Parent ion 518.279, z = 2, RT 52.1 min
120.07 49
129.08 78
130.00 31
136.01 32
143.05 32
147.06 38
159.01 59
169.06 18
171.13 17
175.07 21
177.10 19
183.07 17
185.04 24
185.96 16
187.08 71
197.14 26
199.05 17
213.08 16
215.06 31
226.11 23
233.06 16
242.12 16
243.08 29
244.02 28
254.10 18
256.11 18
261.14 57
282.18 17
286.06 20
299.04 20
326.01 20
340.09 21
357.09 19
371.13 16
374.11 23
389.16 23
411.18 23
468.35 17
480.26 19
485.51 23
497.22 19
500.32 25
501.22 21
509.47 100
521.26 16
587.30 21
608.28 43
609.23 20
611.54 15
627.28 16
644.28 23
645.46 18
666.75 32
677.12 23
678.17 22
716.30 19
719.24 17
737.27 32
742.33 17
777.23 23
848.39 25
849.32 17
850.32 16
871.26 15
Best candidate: QGLESFINK (0.99)
Modified residues: none
Matched intensity: 36%
Backbone bonds with an ion: 6 of 8
Observed mass: 1034.543 Da
Stretches of unproven order: Q1-L3
Labelled peaks: 120.07 is immonium F; 129.08 is y1-H2O; 147.06 is y1; 169.06 is b2-NH3; 243.08 is y2-H2O; 261.14 is y2; 282.18 is b3-NH3; 299.04 is b3; 374.11 is y3; 411.18 is b4-NH3; 497.22 is b5-H2O; 509.47 is precursor-H2O^2; 521.26 is y4; 608.28 is y5; 609.23 is y5 13C; 644.28 is b6-H2O; 737.27 is y6

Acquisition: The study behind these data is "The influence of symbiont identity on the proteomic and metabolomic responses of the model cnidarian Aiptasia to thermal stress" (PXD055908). The sample was prepared from Exaiptasia diaphana. The digestion used trypsin. The peptide ions were fragmented by HCD; the mass spectrometer was Orbitrap Fusion Lumos. Expect fragment mass errors of up to 0.5 m/z.